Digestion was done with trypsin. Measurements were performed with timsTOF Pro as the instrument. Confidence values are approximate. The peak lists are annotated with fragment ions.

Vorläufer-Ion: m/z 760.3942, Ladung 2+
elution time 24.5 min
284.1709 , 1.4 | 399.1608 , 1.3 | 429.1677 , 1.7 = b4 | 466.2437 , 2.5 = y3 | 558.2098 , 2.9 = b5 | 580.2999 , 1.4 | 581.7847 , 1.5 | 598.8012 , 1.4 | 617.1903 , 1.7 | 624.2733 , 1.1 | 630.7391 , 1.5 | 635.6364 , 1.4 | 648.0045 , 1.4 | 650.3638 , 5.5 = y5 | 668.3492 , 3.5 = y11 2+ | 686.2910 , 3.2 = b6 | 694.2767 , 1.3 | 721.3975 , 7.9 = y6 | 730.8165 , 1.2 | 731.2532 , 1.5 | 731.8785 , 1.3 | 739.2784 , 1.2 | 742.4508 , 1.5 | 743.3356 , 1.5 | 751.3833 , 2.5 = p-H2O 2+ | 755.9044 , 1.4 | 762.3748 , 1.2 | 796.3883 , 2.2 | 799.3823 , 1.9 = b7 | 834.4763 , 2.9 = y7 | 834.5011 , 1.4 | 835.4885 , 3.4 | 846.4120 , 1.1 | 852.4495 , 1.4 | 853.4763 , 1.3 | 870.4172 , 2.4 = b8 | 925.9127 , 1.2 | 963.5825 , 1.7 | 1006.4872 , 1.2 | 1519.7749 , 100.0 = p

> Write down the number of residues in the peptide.
Peptide length = 13 residues.

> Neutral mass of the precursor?
1518.774 Da, i.e. (m/z − 1.00728) × 2.

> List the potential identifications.
1) SPDEEKIALAYQR (99%)

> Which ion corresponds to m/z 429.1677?
m/z 429.1677: b4, the first 4 residues (SPDE), charge 1+.

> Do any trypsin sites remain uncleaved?
1; cleavage was missed after K6.

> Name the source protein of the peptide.
Putative binding protein BruAb2_0648 (BruAb2_0648, Q577X5), residues 462 to 474.